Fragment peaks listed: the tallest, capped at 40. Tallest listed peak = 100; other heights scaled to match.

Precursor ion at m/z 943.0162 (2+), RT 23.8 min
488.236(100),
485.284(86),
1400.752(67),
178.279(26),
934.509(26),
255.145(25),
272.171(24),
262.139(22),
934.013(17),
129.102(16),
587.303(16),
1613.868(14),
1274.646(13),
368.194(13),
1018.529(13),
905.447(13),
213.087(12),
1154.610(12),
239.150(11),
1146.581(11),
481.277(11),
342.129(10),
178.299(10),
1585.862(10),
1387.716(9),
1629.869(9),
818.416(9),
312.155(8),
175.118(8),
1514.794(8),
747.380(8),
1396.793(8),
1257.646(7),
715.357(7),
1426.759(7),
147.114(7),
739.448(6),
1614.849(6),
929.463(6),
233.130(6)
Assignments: y1 (175.118) | b2-NH3 (239.150) | y2-NH3 (255.145) | y2 (272.171) | b3-NH3 (368.194) | b4-NH3 (481.277) | y4 (485.284) | b6 (739.448) | y6 (747.380) | y7 (818.416) | y8 (905.447) | precursor-H2O++ (934.013) | precursor-NH3++ (934.509) | y9 (1018.529) | y10 (1146.581) | y11 (1274.646) | y12 (1387.716) | b12 (1400.752) | b13 (1514.794) | a14 (1585.862) | b14 (1613.868) | y14 (1629.869)
Interpretation: VRELLQQISAFDNVPR
Match probability: 0.99
Not ruled out: none close
Modified residues: none
Chemical formula: C83H137N25O25
Error: -2.1 ppm
Explained intensity: 59%
Bond coverage: 12 of 15
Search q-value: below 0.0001
Protein: Cell growth-regulating nucleolar protein (Lyar, Q08288)
Residues: 94-109
Taxon: Mus musculus
Precursor neutral mass: 1884.018 Da
Order taken from the database: V1-R2, E3-L4, F11-D12

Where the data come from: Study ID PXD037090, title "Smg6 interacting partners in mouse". This sample is of Mus musculus origin. Proteins were subjected to digestion with trypsin. Instrument: LTQ Orbitrap Elite; fragmentation: HCD.